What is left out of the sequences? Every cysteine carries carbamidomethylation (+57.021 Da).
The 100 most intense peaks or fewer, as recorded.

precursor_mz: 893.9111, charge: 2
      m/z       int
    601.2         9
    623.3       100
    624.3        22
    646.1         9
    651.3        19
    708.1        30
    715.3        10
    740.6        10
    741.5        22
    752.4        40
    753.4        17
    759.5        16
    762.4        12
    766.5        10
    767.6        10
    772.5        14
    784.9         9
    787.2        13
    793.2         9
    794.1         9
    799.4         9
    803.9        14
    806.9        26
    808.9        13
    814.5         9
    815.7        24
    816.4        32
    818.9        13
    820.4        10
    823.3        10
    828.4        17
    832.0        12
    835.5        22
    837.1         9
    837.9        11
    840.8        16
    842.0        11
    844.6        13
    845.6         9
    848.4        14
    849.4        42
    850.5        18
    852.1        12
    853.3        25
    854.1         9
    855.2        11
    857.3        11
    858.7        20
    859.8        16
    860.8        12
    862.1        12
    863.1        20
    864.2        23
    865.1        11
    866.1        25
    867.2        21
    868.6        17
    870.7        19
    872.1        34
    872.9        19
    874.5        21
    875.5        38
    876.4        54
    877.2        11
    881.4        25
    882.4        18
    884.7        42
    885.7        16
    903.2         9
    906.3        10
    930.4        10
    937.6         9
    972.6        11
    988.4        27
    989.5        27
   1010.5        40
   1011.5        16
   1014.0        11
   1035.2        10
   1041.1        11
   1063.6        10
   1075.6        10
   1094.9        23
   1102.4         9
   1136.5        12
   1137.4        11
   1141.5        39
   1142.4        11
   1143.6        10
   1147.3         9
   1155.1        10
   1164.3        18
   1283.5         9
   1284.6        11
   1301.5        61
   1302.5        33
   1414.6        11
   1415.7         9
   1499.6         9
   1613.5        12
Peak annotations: 623.3 is y5 | 624.3 is y5 M+1 | 646.1 is b6 | 651.3 is y10^2+ | 752.4 is y6 | 753.4 is y6 M+1 | 772.5 is y12^2+ | 881.4 is y7 | 882.4 is y7 M+1 | 884.7 is prec-H2O^2+ | 906.3 is b8 | 1010.5 is y8 | 1011.5 is y8 M+1 | 1141.5 is y9 | 1142.4 is y9 M+1 | 1164.3 is b10 | 1301.5 is y10 | 1302.5 is y10 M+1 | 1414.6 is y11 | 1415.7 is y11 M+1 | 1499.6 is b13
Interpretation: GVSEICMEEEPTHLR, probability 99%
Molecular formula: C73H119N21O27S2 | Theoretical neutral mass: 1785.8026 Da | Mass error: +2.8 ppm | Cleavages seen: 9 of 14 | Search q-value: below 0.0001 | From protein: Phospholipid-transporting ATPase ABCA1 (Abca1, P41233) | Residues: 882-896 | Species: Mus musculus | Measured neutral mass: 1785.808 Da

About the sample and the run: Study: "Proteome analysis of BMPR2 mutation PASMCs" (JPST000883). Sample source (organism): Mus musculus. Sample details: material: pulmonary artery smooth muscle cells; genotype: BMPR2 mutant, PERK conditional knockout; treatment: hypoxia. Enzymatic digestion was performed using trypsin. Spectra from Orbitrap Fusion ETD. Fragments were measured at unit resolution, so match them within 0.5 m/z.